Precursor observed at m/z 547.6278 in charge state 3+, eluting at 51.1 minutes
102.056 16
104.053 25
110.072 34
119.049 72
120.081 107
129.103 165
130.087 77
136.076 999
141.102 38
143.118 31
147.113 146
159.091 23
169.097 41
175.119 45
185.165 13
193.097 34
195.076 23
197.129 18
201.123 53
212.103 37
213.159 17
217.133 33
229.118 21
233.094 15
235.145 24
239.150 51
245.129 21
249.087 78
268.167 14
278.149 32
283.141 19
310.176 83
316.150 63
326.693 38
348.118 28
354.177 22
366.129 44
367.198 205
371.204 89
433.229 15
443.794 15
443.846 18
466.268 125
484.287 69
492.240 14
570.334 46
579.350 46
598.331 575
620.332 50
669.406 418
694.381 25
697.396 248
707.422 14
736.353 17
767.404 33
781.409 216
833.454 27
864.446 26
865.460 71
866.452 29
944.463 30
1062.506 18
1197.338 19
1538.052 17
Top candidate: VRDLNVYSDIVGYK - confident, 99%
PTMs: none
Molecular formula: C74H117N19O23
Precursor mass error: +2.8 ppm
Explained intensity: 76%
Cleavages seen: 11 of 13
Precursor neutral mass: 1639.862 Da
Order not shown by the fragments: V1-D3
Labelled peaks: y(1) 147.113; y(2) 310.176; y(3) 367.198; y(4) 466.268; y(5) 579.350; y(6) 694.381; y(7) 781.409; y(8) 944.463; b(3) 371.204; b(4) 484.287; b(5) 598.331; b(6) 697.396; y(1)-H2O 129.103; y(1)-NH3 130.087; b(2)-NH3 239.150; b(3)-NH3 354.177; a(5) 570.334; a(6) 669.406; int. IV-CO 185.165; int. DL-CO 201.123; int. IV 213.159; int. DL 229.118; int. SDI 316.150; int. YSD-H2O 348.118; int. YSD 366.129; imm. Y 136.076

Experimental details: Peptides were produced with trypsin as the protease. The data come from Q Exactive.